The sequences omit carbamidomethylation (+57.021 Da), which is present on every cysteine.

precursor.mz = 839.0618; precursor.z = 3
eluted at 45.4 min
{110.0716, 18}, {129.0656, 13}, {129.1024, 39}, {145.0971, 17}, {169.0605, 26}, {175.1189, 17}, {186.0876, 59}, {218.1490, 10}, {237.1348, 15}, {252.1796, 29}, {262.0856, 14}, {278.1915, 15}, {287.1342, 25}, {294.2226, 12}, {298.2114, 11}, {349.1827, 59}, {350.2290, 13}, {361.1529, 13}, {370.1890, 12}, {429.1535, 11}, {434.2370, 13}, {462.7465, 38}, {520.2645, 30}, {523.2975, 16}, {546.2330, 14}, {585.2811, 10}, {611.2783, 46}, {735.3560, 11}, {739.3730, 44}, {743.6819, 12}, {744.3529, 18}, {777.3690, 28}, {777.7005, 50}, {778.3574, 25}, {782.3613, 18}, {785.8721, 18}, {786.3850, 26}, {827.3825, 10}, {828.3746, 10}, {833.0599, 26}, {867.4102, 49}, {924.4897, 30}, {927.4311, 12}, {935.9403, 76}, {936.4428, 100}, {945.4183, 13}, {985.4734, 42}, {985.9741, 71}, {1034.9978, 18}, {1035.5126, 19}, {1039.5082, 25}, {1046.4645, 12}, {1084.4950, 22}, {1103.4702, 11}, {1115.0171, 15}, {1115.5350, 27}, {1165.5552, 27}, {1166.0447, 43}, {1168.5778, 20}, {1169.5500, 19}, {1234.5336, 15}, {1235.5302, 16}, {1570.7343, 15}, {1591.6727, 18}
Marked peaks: 936.4428 (y16(2+)+i), 935.9403 (y16(2+)), 985.9741 (y17(2+)+i), 349.1827 (y3), 186.0876 (b2), 867.4102 (y15(2+)), 611.2783 (y5), 739.3730 (y6), 985.4734 (y17(2+)), 462.7465 (y8(2+)), 924.4897 (y8), 520.2645 (y9(2+)), 777.3690 (y14-NH3(2+)), 1165.5552 (y20(2+)), 833.0599 (prec-H2O(3+)), 169.0605 (b2-NH3), 287.1342 (b3), 1039.5082 (y9), 1034.9978 (y18(2+)), 110.0716 (immonium H), 785.8721 (y14(2+)), 1591.6727 (b14), 782.3613 (b7), 175.1189 (y1), 1235.5302 (b11+i), 1570.7343 (y14), 1115.0171 (y19(2+)), 237.1348 (int(VH)), 1234.5336 (b11), 546.2330 (b5), 262.0856 (int(TC)), 361.1529 (int(TCV)), 945.4183 (b8), 434.2370 (y7(2+)), 743.6819 (y19(3+)), 370.1890 (y6(2+)), 1046.4645 (b9), 735.3560 (y13(2+)), 429.1535 (b4-H2O)
Candidates:
  GQTCVVHYTGMLEDGKKFDSSR	near certain, 99%
Modified residues: only the fixed ones; Elemental formula: C106H167N31O36S2; From protein: Peptidyl-prolyl cis-trans isomerase FKBP1A (FKBP1A, P62942); Protein positions: 20-41; Observed mass: 2514.164 Da; Residues whose order the peaks leave open: G1-Q2, G10-M11, L12-E13, F18-D19

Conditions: organism=Homo sapiens. Sample details: extract: whole proteome; method: triplex SILAC (light/medium/heavy), basic reversed-phase fractionation, Q Exactive; silac mix: light DMSO, medium lenalidomide 1 uM, heavy lenalidomide 10 uM; fraction: 05. The proteins had been digested by trypsin. Method used for fragmentation: HCD.